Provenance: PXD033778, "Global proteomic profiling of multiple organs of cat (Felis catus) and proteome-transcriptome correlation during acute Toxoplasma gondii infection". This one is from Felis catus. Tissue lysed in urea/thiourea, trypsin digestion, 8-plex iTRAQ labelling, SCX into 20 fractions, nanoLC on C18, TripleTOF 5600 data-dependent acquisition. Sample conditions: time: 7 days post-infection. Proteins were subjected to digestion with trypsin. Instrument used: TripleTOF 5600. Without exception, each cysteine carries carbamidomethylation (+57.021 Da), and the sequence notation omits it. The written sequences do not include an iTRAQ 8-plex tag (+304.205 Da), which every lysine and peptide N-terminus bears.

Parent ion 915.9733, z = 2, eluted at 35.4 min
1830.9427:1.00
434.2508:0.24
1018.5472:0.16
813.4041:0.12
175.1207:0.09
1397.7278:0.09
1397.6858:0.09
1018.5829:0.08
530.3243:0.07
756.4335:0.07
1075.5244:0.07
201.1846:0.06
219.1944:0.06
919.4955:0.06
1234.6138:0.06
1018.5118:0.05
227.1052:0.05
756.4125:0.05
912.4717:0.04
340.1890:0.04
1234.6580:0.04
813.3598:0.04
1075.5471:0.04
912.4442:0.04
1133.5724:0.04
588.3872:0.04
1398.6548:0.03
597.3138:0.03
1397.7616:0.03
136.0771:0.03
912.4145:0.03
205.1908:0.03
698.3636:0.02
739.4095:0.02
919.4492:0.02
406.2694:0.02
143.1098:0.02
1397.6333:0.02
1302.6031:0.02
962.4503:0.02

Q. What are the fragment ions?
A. y1 +R (175.1207), y4 +IIE (530.3243), y6 +PE (756.4335), y7 +Y (919.4955), y8 +V (1018.5472), y9 +D (1133.5724), y10 +T (1234.6138), y11 +Y (1397.6858), b1 +E (434.2508), b2 +Y (597.3138), b3 +T (698.3636), b4 +D (813.4041), b5 +V (912.4717), b6 +Y (1075.5244), y6-17 (739.4095), parent (1830.9427), imm Y (136.0771)

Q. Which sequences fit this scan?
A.
  EYTDVYPEIIER (99%)

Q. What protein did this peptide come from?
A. MAGE domain-containing protein (MAGED1, A0ABI7W0Y1), residues 507 to 518 (shared; other genes: 1).

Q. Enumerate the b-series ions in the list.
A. b1, b2, b3, b4, b5 and b6.

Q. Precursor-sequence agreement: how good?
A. Theoretical m/z = 915.9750, thus error = -1.8 ppm.

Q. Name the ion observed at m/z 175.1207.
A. The ion at m/z 175.1207 is y1, corresponding to the last residue (R), charge 1+.